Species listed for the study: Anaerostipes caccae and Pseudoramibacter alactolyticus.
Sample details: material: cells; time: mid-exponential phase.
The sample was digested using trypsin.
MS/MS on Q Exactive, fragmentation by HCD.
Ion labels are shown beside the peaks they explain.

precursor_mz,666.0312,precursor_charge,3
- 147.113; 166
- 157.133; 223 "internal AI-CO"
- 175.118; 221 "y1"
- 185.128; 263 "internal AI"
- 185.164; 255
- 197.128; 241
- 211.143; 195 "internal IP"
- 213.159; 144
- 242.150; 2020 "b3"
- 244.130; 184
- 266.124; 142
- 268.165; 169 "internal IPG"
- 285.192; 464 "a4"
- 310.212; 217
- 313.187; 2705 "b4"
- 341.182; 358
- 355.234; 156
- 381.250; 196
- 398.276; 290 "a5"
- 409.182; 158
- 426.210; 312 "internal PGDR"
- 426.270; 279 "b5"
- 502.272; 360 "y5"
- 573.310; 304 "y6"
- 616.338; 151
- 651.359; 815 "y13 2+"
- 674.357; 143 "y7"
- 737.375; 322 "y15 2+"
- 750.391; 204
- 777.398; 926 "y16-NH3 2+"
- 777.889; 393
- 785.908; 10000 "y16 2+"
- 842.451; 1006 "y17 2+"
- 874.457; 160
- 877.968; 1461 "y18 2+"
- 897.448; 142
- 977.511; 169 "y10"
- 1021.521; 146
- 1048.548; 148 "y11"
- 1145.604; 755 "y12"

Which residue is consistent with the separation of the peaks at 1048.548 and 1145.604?
The gap is 97.056, which matches proline (P), residue mass 97.053.

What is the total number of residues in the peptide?
21 residues long.

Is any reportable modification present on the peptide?
No, there is none to report.

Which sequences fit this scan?
GAIAIPGDRPAGVFTAGAAQR
Conf.: very high, 99%

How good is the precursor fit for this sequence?
Calculation gives m/z 666.0289, hence an error of +3.4 ppm.